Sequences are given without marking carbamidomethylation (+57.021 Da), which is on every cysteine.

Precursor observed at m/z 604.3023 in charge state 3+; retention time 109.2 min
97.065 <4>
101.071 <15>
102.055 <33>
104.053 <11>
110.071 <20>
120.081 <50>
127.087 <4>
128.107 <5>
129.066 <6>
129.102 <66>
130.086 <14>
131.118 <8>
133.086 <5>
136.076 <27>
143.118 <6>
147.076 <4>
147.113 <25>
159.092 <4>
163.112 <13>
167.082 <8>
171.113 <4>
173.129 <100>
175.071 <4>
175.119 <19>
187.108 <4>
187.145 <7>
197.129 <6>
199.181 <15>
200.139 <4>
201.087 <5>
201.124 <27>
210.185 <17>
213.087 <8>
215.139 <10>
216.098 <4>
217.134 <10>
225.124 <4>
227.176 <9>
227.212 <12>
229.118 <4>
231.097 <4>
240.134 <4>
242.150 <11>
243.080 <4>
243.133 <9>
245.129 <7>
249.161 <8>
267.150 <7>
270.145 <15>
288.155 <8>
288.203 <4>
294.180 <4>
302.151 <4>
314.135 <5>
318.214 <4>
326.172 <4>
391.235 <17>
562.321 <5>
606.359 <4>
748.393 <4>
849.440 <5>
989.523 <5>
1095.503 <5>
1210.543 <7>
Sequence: SLSSLLDDMTKNDPFK (confidence 0.99)
Modifications: none; Error: +1.8 ppm; Protein match: Zyxin (ZYX, Q15942); Neutral mass: 1809.885 Da
Fragment matches: imm(M) 104.053, imm(F) 120.081, y1-H2O 129.102, y1-NH3 130.086, y1 147.113, a2 173.129, b2 201.124, b3-H2O 270.145, b3 288.155, y2 294.180, y3 391.235, y6 748.393, y7 849.440, y9 1095.503, y10 1210.543

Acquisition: The biological source of the sample is Homo sapiens. Fragmented using HCD.